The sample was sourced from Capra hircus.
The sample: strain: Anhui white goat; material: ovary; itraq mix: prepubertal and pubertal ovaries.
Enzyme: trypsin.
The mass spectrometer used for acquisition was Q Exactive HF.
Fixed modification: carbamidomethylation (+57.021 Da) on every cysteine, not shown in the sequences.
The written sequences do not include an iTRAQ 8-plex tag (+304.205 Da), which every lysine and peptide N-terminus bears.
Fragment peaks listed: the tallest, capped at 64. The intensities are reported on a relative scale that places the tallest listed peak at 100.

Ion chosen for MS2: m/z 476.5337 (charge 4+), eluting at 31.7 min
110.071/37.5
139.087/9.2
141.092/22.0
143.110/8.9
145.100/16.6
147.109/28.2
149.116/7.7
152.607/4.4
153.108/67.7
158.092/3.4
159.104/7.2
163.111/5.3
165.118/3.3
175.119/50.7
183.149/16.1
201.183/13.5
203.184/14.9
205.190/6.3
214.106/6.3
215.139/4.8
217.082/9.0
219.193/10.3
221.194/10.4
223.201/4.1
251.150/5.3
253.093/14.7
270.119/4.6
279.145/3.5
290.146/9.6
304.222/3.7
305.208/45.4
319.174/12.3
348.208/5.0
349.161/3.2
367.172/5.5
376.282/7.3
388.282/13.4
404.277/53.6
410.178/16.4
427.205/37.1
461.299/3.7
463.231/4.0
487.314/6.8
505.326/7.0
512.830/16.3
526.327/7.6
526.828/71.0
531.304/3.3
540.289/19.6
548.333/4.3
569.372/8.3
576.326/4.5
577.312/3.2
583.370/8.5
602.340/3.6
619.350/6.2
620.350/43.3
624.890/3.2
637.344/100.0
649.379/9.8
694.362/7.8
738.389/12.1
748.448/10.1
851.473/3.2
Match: VTDKLTPIHDR
Confidence in the match: 99%
Modified residues: only the fixed ones
Molecular formula: C70[13C]14H143N23[15N]2O24
Theoretical neutral mass: 1902.1148 Da
Precursor mass error: -4.8 ppm
Neutral mass: 1902.106 Da
Labelled peaks: imm. H = 110.071 | y1-NH3 = 158.092 | y1 = 175.119 | y3^2+ = 214.106 | internal LT = 215.139 | internal TD = 217.082 | internal IH = 251.150 | internal HD = 253.093 | y2 = 290.146 | y5^2+ = 319.174 | a1 = 376.282 | b1 = 404.277 | y3-NH3 = 410.178 | y3 = 427.205 | internal PIHD = 463.231 | b2-H2O = 487.314 | b2 = 505.326 | b4^2+ = 526.828 | y4 = 540.289 | internal DK = 548.333 | b5^2+ = 583.370 | b3-H2O = 602.340 | b3 = 620.350 | b6-H2O^2+ = 624.890 | y5 = 637.344 | internal TDK = 649.379 | y6 = 738.389 | y7 = 851.473